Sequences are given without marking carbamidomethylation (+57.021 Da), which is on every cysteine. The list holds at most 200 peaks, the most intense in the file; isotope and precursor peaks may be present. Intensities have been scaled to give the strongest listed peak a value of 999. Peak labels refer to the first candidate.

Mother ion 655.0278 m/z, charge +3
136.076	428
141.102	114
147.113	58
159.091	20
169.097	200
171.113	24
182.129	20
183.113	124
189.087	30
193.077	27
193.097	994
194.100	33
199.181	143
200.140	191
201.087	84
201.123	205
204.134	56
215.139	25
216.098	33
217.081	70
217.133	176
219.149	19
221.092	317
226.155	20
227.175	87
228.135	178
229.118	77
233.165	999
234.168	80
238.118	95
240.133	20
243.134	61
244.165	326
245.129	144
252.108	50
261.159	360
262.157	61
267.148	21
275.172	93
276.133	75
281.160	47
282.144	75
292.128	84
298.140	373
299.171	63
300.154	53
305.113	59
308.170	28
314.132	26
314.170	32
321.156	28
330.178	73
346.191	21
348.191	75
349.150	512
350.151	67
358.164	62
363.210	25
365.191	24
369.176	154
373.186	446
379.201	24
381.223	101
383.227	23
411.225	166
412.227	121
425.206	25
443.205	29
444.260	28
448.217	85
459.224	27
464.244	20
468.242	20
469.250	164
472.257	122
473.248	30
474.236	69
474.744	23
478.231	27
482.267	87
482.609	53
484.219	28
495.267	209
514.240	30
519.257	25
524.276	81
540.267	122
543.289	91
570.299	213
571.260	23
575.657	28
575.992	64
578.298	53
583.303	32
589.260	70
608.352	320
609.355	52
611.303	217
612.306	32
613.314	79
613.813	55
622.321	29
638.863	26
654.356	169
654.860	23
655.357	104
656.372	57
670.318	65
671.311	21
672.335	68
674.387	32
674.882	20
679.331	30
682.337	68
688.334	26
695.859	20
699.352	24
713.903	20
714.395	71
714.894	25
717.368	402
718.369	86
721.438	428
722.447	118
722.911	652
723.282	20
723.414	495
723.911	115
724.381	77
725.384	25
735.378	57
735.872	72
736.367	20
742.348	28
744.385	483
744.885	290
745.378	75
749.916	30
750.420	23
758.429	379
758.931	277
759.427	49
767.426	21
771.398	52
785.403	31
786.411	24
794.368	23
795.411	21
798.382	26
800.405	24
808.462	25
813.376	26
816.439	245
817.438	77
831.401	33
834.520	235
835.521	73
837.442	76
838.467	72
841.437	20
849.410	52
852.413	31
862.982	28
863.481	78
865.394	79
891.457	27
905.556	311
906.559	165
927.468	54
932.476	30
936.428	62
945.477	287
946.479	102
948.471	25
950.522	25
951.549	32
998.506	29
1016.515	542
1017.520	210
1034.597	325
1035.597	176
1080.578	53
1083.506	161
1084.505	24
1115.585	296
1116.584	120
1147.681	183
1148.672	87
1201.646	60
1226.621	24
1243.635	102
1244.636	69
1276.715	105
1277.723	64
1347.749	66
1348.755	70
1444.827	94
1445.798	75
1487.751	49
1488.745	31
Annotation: a2 at 193.10; y13++ at 722.91; b3 at 349.15; y13++ isotope at 723.41; imm Y at 136.08; y6 at 721.44; y14++ at 758.43; int PAE at 298.14; y2 at 244.17; y9 at 1034.60; y5 at 608.35; b2 at 221.09; y8 at 905.56; y14++ isotope at 758.93; y7 at 834.52; int PAELEA at 611.30; y4 at 495.27; y10 at 1147.68; y9 isotope at 1035.60; int PAEL at 411.23; y8 isotope at 906.56; int APAE at 369.18; int PAELE at 540.27; y6 isotope at 722.45; y13++ 2nd isotope at 723.91; y11 at 1276.72; y3 at 381.22; y13 at 1444.83; b4 at 448.22; y16-NH3++ at 863.48; y7 isotope at 835.52; y13-NH3++ at 714.40; b3 isotope at 350.15; b7-NH3 at 670.32; y11 isotope at 1277.72; int QVA at 299.17; y1 at 147.11; y5 isotope at 609.36; y14++ 2nd isotope at 759.43; a2 isotope at 194.10; int PAELEA isotope at 612.31; y12++ at 674.39; int AEL at 314.17; y14-NH3++ at 749.92; y16-H2O++ at 862.98; a3 at 321.16; y11++ at 638.86; b8-H2O at 798.38; y13-NH3++ isotope at 714.89; b5 at 519.26; int LNH at 365.19; y14-NH3++ isotope at 750.42; y2-H2O at 226.16; y13-H2O++ at 713.90; int APA at 240.13
Putative peptide: GYQVAPAELEAILLNHPK
ID confidence: 99%
Chemical formula: C90H143N23O26 | Calculated mass: 1962.0575 Da | Matched intensity: 43% | Bonds covered: 16 of 17 | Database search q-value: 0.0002 | Source protein: Firefly luciferase (PSYICH_LOCUS4076, A0A9P0CQJ3) | Protein positions: 449-466 | Stretches of unproven order: G1-Y2

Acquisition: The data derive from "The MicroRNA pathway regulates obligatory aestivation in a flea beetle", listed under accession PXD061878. The sample is from Psylliodes chrysocephalus. Experimental condition: material: whole body, adult females (pool of 4). Proteolysis: trypsin. The instrument was Q Exactive, and the fragmentation method was HCD.